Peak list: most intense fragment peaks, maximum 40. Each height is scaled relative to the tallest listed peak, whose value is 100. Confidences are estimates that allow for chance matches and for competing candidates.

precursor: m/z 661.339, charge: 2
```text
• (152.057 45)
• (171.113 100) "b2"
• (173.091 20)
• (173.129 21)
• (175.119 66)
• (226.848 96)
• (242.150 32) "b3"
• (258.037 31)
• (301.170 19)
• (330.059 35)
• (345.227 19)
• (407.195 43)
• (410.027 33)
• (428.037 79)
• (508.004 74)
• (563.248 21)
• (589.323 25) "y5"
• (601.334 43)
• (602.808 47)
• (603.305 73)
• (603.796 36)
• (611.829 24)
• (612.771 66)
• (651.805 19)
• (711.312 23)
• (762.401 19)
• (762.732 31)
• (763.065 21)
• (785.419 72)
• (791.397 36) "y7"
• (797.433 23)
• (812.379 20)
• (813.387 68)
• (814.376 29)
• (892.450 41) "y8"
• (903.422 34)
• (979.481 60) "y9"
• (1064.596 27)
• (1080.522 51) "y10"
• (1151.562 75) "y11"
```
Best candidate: AVATSTMAAEEIK
Posterior probability: 99%
Bond coverage: 6 of 12
Protein: PTS system galactitol-specific EIIB component (gatB, P0A436)
Position in protein: 12-24
Species: Escherichia coli
Residues the ladder does not order: A1-V2, M7-A8, A9-K13

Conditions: This one is from Escherichia coli. Proteins were cut into peptides with trypsin. The technique used to fragment the peptides was HCD.